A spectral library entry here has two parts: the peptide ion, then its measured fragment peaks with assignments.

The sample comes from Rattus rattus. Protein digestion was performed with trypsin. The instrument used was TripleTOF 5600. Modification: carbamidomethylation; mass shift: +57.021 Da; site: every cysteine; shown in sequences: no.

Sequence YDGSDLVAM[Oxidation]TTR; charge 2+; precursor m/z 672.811
136.074; 31
233.093; 20
242.077; 8 [int(DGS-H2O)]
251.103; 21 [a2]
260.088; 9 [int(DGS)]
276.168; 9 [y2]
279.099; 35 [b2]
336.121; 12 [b3]
357.105; 6
373.173; 6 [int(GSDL)]
375.116; 9 [int(DGSD)]
377.216; 16 [y3]
423.154; 6 [b4]
460.254; 9 [y4-CH4SO]
488.203; 8
502.161; 6
520.171; 10 [b5-H2O]
524.253; 18 [y4]
531.292; 47 [y5-CH4SO]
538.181; 16 [b5]
587.268; 6
595.290; 100 [y5]
623.272; 8 [a6]
630.362; 42 [y6-CH4SO]
633.257; 10 [b6-H2O]
651.265; 12 [b6]
663.808; 17 [p-H2O^2+]
694.359; 78 [y6]
732.324; 7 [b7-H2O]
743.446; 27 [y7-CH4SO]
750.337; 16 [b7]
807.445; 36 [y7]
858.471; 24 [y8-CH4SO]
922.477; 35 [y8]
945.507; 9 [y9-CH4SO]
1002.530; 37 [y10-CH4SO]
1009.510; 12 [y9]
1066.530; 49 [y10]
1117.562; 16 [y11-CH4SO]
1181.559; 21 [y11]
Confidence in the match: almost certain, 99%

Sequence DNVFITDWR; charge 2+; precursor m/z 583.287
120.077; 8
143.042; 4
159.088; 6
175.116; 9 [y1]
185.053; 12
195.038; 8
202.080; 12 [a2]
212.065; 16 [b2-H2O]
213.049; 15 [b2-NH3]
219.148; 4 [int(VF-CO)]
230.075; 100 [b2]
233.164; 7 [int(FI-CO)]
247.144; 4 [int(VF)]
261.159; 3 [int(FI)]
266.114; 7
274.119; 4 [int(DW-CO)]
284.124; 15
299.151; 7
301.151; 15 [a3]
302.115; 3 [int(DW)]
311.137; 3 [b3-H2O]
312.119; 5 [b3-NH3]
326.159; 3
327.145; 7
329.145; 35 [b3]
344.172; 15 [y2-NH3]
361.198; 98 [y2]
431.194; 13
448.221; 3 [a4]
459.194; 9 [b4-NH3]
476.220; 19 [b4]
560.250; 4 [y4-NH3]
572.276; 3 [b5-NH3]
574.776; 3 [p-NH3^2+]
577.276; 38 [y4]
589.302; 7 [b5]
690.360; 54 [y5]
819.419; 5 [y6-H2O]
837.431; 67 [y6]
936.504; 25 [y7]
Confidence in the match: almost certain, 99%

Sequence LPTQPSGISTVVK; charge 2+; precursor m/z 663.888
147.111; 7 [y1]
183.148; 8 [a2]
199.107; 5 [int(PT)]
211.143; 11 [b2]
230.113; 7 [int(TQ)]
242.115; 7 [int(PSG)]
246.181; 11 [y2]
294.181; 6 [b3-H2O]
309.156; 18 [int(PTQ-H2O)]
312.193; 8 [b3]
327.169; 16 [int(PTQ)]
327.201; 6
329.219; 8
355.199; 10 [int(PSGI)]
412.257; 5 [a4]
422.241; 8 [b4-H2O]
438.236; 5
440.252; 28 [b4]
444.266; 7 [y9^2+]
466.231; 5
499.290; 8 [y10-H2O^2+]
507.260; 6
525.269; 6
533.332; 13 [y5]
549.816; 5 [y11-H2O^2+]
598.832; 5 [y12-NH3^2+]
607.347; 29 [y12^2+]
624.338; 10 [b6]
642.349; 7
654.885; 10 [p-H2O^2+]
681.360; 6 [b7]
703.438; 7 [y7]
741.417; 6
790.474; 11 [y8]
887.524; 100 [y9]
964.518; 8 [b10-H2O]
998.562; 11 [y10-NH3]
1015.591; 8 [y10]
1081.598; 6 [b11]
1116.636; 27 [y11]
Confidence in the match: almost certain, 99%

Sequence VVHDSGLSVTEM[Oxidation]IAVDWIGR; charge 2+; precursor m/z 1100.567
232.138; 19 [y2]
336.201; 25 [b3]
451.232; 25 [b4]
531.293; 22
531.311; 48 [y4]
646.329; 47 [y5]
680.376; 16
690.351; 13 [b7-H2O]
708.386; 45
745.409; 19 [y6]
777.409; 19
790.432; 22
795.419; 20
816.412; 13
816.445; 38 [y7]
876.459; 35 [b9-H2O]
894.458; 16 [b9]
929.538; 17 [y8]
969.491; 32 [y18-CH4SO^2+]
995.518; 16 [b10]
1001.493; 48 [y18^2+]
1001.535; 16
1015.820; 32
1068.568; 100 [p-CH4SO^2+]
1068.609; 19
1076.562; 17 [y9]
1091.540; 16
1091.561; 22 [p-H2O^2+]
1091.596; 28
1097.096; 29
1141.591; 16
1306.669; 55 [y11]
1341.714; 17 [y12-CH4SO]
1384.726; 16
1405.721; 29 [y12]
1428.773; 32
1455.743; 25 [b14]
1455.832; 34
1492.739; 35 [y13]
1554.779; 20 [b15]
Confidence in the match: almost certain, 99%

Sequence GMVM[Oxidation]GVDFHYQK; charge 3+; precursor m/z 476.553
110.070; 52 [Imm-H]
113.069; 100
129.102; 28 [y1-H2O]
136.074; 22 [Imm-Y]
147.112; 12 [y1]
161.074; 43 [a2]
166.087; 37
183.113; 12
189.068; 33 [b2]
212.138; 12
240.135; 21
247.111; 13 [int(VM[Oxidation])]
257.159; 12
258.145; 20 [y2-NH3]
273.135; 15 [int(HY-CO)]
285.136; 30 [int(FH)]
288.139; 19 [b3]
292.130; 11 [int(YQ)]
301.130; 20 [int(HY)]
304.133; 21 [int(VM[Oxidation]G)]
361.687; 16 [y5^2+]
382.150; 22
400.164; 36 [int(DFH)]
413.868; 24 [y10^3+]
419.162; 11 [int(M[Oxidation]GVD)]
438.237; 32 [y3]
448.202; 15 [int(FHY)]
497.247; 30 [y8^2+]
528.261; 14
538.766; 23 [y9-CH4SO^2+]
570.764; 67 [y9^2+]
575.299; 24 [y4]
620.299; 79 [y10^2+]
719.319; 14
722.369; 31 [y5]
837.367; 12
837.400; 55 [y6]
993.451; 17
993.494; 50 [y8]
1175.583; 14
Confidence in the match: almost certain, 99%

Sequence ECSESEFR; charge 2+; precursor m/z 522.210
102.054; 10 [a1]
120.080; 11 [Imm-F]
129.065; 44
147.077; 8
158.092; 9 [y1-NH3]
175.120; 21 [y1]
181.061; 13
189.088; 9 [int(SE-CO)]
190.098; 8
199.072; 14 [int(SE-H2O)]
217.083; 28 [int(SE)]
227.050; 7
244.076; 32
250.084; 10
268.094; 20
272.072; 36 [b2-H2O]
286.106; 11 [int(SES-H2O)]
290.083; 14 [b2]
304.117; 7 [int(SES)]
305.163; 23 [y2-NH3]
322.190; 96 [y2]
341.095; 8
359.105; 18 [b3-H2O]
368.671; 7 [y6-H2O^2+]
379.128; 10
433.224; 7 [y3-H2O]
449.692; 9
451.232; 29 [y3]
470.138; 11
488.149; 8 [b4-H2O]
504.203; 8
513.207; 9 [p-H2O^2+]
520.254; 8 [y4-H2O]
538.265; 97 [y4]
649.300; 23 [y5-H2O]
667.309; 48 [y5]
718.321; 8
736.333; 24 [y6-H2O]
754.341; 100 [y6]
914.372; 7 [y7]
Confidence in the match: almost certain, 99%